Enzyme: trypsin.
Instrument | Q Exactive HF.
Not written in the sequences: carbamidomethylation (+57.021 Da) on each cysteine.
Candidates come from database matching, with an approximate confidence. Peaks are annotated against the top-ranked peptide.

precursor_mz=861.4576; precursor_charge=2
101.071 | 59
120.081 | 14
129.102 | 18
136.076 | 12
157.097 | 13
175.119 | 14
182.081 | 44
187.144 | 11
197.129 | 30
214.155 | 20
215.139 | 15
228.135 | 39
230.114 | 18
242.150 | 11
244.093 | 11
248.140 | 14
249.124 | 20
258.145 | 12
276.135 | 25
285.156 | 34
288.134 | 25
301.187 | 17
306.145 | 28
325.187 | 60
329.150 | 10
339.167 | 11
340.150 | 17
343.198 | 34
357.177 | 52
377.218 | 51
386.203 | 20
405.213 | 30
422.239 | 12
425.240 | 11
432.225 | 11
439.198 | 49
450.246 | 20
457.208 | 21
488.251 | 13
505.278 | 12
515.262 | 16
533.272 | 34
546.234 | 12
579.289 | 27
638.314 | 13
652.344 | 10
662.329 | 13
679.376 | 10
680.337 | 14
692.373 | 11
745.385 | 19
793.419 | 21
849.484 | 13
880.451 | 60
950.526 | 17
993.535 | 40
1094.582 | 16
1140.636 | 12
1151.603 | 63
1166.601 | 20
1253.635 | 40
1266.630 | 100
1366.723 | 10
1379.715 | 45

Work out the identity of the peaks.
- y1 +R, 175.119
- y3 +FQ, 450.246
- y4 +E, 579.289
- y5 +I, 692.373
- y6 +T, 793.419
- y7 +S, 880.451
- y8 +L, 993.535
- y9 +T, 1094.582
- y10 +G, 1151.603
- y11 +D, 1266.630
- y12 +I, 1379.715
- b2 +LT, 215.139
- b3 +Q, 343.198
- y13-H2O^2, 745.385
- b2-H2O, 197.129
- b3-H2O, 325.187
- a2, 187.144
- int(QID), 357.177
- imm Q, 101.071
- imm F, 120.081

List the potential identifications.
  LTQIDGTLSTIEFQR | almost certain, 99%

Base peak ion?
The peak at m/z 1266.630 is y11: the last 11 residues (DGTLSTIEFQR), charge 1+.

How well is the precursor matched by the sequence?
Computed m/z 861.4571, giving +0.6 ppm error.